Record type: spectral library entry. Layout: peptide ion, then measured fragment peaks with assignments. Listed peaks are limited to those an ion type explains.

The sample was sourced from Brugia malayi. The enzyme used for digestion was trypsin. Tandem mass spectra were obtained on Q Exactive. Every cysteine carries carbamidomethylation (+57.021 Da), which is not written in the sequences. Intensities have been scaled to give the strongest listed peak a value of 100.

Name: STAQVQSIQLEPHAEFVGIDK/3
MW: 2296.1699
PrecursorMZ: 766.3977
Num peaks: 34
101.071 59 imm. Q
110.071 39 imm. H
120.080 47 imm. F
129.102 24 y1-H2O
130.086 21 y1-NH3
147.113 28 y1
161.092 33 a2
171.076 100 b2-H2O
173.128 23 internal SI-CO
189.086 57 b2
200.102 62 internal AQ
200.139 16 internal QV-CO
201.122 19 internal SI
207.123 17 internal PH-CO
216.097 16 internal QS
228.133 24 internal QV
235.118 52 internal PH
242.112 49 b3-H2O
262.138 37 y2
329.181 26 internal QSI
388.181 33 b4
432.243 22 y4
435.198 16 internal EPHA
487.249 17 b5
556.787 20 y10++
621.308 17 y11++
798.421 17 y14++
841.934 29 y15++
842.437 38 y15++ isotope
905.966 46 y16++
906.468 79 y16++ isotope
955.503 33 y17++
955.999 46 y17++ isotope
1112.570 46 y10
Conf.: confident

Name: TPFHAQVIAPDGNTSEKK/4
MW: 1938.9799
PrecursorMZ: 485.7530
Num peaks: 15
102.055 21 imm. E
110.071 50 imm. H
120.081 13 imm. F
129.102 100 y1-H2O
147.113 21 y1
171.112 14 a2
275.207 18 y2
488.240 49 y9++
491.280 13 y4
523.757 26 y10++
682.327 20 b6
763.395 14 y7
781.397 31 b7
878.418 21 y8
975.470 14 y9
Conf.: confident